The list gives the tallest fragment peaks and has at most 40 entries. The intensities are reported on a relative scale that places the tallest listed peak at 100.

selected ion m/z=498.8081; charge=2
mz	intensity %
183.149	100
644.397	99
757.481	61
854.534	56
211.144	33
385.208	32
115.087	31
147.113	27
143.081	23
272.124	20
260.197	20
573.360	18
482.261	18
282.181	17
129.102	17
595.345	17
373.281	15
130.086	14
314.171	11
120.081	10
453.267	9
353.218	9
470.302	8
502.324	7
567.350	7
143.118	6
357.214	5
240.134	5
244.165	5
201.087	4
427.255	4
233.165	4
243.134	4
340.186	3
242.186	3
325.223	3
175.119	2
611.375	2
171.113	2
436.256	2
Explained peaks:
a2+ 115.087
y1-H2O+ 129.102
y1-NH3+ 130.086
b2+ 143.081
y1+ 147.113
PL-CO internal 183.149
AE internal 201.087
PL internal 211.144
b3+ 240.134
y2-H2O+ 242.186
EL internal 243.134
y2+ 260.197
AAE internal 272.124
APL internal 282.181
AEL internal 314.171
a4+ 325.223
b4+ 353.218
y3+ 373.281
LAAE internal 385.208
AELL internal 427.255
PLAAE internal 482.261
y4+ 502.324
y5+ 573.360
PLAAEL internal 595.345
y6+ 644.397
y7+ 757.481
y8+ 854.534
Proposed peptide: AAPLAAELLK
Posterior probability: 99%
Molecular formula: C46H81N11O13
Neutral mass: 995.602 Da
Order not shown by the fragments: none

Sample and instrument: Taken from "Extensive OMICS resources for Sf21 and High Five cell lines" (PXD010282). Species listed for the study: Spodoptera frugiperda and Trichoplusia ni. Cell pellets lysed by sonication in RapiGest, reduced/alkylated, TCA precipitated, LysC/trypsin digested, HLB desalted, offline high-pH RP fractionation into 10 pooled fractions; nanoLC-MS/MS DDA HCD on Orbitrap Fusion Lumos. Experimental condition: strain: Sf21; material: cells; extract: tryptic peptides, high pH reversed-phase prefractionated; method: MaxQuant Andromeda peak list, HCD FTMS. Protease used: trypsin. Fragment peaks have been charge-reduced to 1+ wherever their charge could be determined.